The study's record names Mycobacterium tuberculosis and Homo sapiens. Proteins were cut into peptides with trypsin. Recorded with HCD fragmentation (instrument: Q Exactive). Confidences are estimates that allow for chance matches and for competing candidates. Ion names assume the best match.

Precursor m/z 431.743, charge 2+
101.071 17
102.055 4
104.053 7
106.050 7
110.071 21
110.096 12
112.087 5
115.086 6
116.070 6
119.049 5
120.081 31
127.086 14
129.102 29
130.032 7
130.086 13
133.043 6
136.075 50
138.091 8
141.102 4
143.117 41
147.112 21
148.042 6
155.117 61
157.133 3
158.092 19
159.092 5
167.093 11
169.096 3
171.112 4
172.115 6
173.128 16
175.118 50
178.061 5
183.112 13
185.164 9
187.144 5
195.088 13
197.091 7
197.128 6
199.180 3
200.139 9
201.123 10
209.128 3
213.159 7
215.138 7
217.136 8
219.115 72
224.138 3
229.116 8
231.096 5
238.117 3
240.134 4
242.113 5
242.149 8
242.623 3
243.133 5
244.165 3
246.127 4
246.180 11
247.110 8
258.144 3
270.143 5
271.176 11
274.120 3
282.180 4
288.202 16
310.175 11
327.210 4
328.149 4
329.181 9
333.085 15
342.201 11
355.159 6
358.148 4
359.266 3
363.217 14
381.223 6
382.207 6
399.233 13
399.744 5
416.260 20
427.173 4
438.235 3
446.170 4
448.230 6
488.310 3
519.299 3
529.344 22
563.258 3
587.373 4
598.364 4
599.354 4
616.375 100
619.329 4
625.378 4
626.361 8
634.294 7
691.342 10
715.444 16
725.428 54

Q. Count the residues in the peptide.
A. 7 residues long.

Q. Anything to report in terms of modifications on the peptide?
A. Affirmative: oxidation on M1.

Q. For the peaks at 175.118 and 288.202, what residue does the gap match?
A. The two peaks differ by 113.084; this matches leucine or isoleucine (L/I), residue mass 113.084.

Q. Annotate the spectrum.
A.
y1	175.118
y2	288.202
y3	416.260
y4	529.344
y5	616.375
y6	715.444
b2	247.110
y1-17	158.092
y2-17	271.176
y3-17	399.233
y5-18	598.364
y5-17	599.354
b2-64	183.112
b3-64	270.143
a2	219.115
precursor-64^2	399.744
int(SLQ)	329.181
immonium Q	101.071
immonium M	104.053
immonium R-17	112.087

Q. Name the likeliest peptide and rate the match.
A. M[Oxidation]VSLQLR
Confidence: 99%

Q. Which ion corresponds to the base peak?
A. Peak at m/z 616.375, assigned y5: the last 5 residues (SLQLR), charge 1+.

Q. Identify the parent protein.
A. Neutrophil elastase (ELANE, P08246, Homo sapiens), residues 44 to 50.